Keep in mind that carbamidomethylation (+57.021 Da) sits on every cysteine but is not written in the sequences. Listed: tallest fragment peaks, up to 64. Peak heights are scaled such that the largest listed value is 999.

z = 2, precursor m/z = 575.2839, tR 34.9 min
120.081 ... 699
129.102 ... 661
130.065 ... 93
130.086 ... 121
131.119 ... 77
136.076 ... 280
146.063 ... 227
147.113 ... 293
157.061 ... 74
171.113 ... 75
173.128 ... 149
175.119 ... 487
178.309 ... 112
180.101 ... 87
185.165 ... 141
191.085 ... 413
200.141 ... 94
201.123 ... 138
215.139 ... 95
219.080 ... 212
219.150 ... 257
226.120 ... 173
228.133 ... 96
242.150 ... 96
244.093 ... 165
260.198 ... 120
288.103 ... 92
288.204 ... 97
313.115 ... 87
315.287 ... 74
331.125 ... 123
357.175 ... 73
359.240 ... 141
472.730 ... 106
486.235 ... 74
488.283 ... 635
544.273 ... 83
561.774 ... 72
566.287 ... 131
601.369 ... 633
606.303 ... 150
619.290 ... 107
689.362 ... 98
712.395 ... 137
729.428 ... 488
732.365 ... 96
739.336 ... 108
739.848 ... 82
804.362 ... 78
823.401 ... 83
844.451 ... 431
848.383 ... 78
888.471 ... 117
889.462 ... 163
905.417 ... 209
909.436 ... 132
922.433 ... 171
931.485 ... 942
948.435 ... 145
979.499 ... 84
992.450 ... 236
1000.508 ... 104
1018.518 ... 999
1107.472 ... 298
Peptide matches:
* MSSDQIEALR, probability 99%
Error: +3.2 ppm
Intensity explained: 47%
Backbone bonds with an ion: 9 of 9
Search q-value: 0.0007
Measured neutral mass: 1148.553 Da
Order not fixed by the main ion series: none
Peak labels: y1 at 175.119 | a2 at 191.085 | b2 at 219.080 | internal-QI at 242.150 | internal-DQ at 244.093 | b3-18 at 288.103 | y2 at 288.204 | internal-SDQ-18 at 313.115 | internal-SDQ at 331.125 | internal-DQI at 357.175 | y3 at 359.240 | y4 at 488.283 | y5 at 601.369 | y6-17 at 712.395 | y6 at 729.428 | y7 at 844.451 | y8 at 931.485 | y9-18 at 1000.508 | y9 at 1018.518

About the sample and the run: The enzyme used for digestion was trypsin. The mass spectrometer used for acquisition was Orbitrap Fusion Lumos.